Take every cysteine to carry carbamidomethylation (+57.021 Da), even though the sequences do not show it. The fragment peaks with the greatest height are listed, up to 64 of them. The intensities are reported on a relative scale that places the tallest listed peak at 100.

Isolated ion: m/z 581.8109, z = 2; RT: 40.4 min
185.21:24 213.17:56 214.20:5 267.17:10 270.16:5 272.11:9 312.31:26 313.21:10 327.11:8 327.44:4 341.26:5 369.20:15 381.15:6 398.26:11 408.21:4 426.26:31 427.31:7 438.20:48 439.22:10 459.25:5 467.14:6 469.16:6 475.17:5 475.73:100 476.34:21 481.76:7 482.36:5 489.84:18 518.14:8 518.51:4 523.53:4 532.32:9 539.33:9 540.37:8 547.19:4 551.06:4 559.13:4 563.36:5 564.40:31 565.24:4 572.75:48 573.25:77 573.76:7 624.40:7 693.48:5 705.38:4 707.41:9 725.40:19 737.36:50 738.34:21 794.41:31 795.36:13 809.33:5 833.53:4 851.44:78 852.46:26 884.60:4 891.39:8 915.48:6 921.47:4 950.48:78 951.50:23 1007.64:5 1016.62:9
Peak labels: 438.20: y4; 539.33: y5; 737.36: y7; 794.41: y8; 851.44: y9; 950.48: y10; 475.73: y10++; 532.32: y11++; 312.31: b3; 426.26: b5; 624.40: b7; 725.40: b8; 1007.64: b11; 408.21: b5-H2O; 707.41: b8-H2O; 185.21: a2; 398.26: a5; 213.17: b2 or y2; 369.20: b4 or y7++; 573.25: parent-H2O++; 427.31: b5 M+1; 439.22: y4 M+1; 738.34: y7 M+1; 795.36: y8 M+1; 852.46: y9 M+1; 951.50: y10 M+1
Peptide call: VLVGGPTTPQGH (99%)
Mods: none; Error: -6.0 ppm; Bond coverage: 8 of 11; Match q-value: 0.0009; Source protein: UDP-glucose 6-dehydrogenase (AB1Y20_001704, A0AB34K8I3); Precursor neutral mass: 1161.607 Da; Specificity: one end was not made by the enzyme

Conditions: Sample: Prymnesium parvum. Sample conditions: strain: 12B1; material: lyophilized cell pellet; extract: tryptic peptides (urea/SDS lysate). Proteolytic enzyme: trypsin. The fragmentation method was CID, and the measurements were made on Orbitrap Fusion. Fragment tolerance: 0.5 m/z.